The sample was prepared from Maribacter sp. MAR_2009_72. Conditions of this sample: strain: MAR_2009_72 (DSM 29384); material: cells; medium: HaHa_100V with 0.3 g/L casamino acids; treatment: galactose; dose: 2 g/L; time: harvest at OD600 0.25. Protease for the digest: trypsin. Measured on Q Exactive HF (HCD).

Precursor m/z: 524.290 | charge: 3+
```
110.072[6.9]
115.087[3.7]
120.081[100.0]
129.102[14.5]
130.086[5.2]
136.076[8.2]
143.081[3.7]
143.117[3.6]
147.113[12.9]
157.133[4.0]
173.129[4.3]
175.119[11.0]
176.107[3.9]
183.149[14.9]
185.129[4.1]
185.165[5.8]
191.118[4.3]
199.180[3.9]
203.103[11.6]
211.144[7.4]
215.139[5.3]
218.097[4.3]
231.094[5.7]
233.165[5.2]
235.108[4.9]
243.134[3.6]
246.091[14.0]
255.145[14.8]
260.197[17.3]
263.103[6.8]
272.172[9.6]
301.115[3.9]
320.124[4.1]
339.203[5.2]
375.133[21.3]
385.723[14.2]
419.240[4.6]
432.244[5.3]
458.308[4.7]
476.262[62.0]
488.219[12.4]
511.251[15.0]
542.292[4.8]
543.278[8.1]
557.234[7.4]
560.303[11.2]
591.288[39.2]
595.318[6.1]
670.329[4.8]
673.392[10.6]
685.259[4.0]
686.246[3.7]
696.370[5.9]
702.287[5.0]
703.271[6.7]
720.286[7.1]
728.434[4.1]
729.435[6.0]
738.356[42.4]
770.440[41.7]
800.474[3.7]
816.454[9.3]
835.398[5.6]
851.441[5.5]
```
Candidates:
1. NMEIISIPLQGDLK (99%)
PTMs: none
Explained intensity: 31%
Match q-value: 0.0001
Measured neutral mass: 1569.848 Da
Annotation: {"129.102": "y1-H2O", "130.086": "y1-NH3", "147.113": "y1", "218.097": "a2", "246.091": "b2", "260.197": "y2", "301.115": "internal-QGD", "339.203": "internal-PLQ", "375.133": "b3", "385.723": "y7 2+", "432.244": "y4", "488.219": "b4", "511.251": "internal-PLQGD", "542.292": "y5-H2O", "543.278": "y5-NH3", "560.303": "y5", "670.329": "b6-H2O", "673.392": "y6", "770.440": "y7"}
Likely also present: NSQADGFIFDGFPR (3+, m/z 524.25): y1 175.119, y2 272.172, y3 419.240, y4 476.262, y5 591.288, y6 738.356, y7 851.441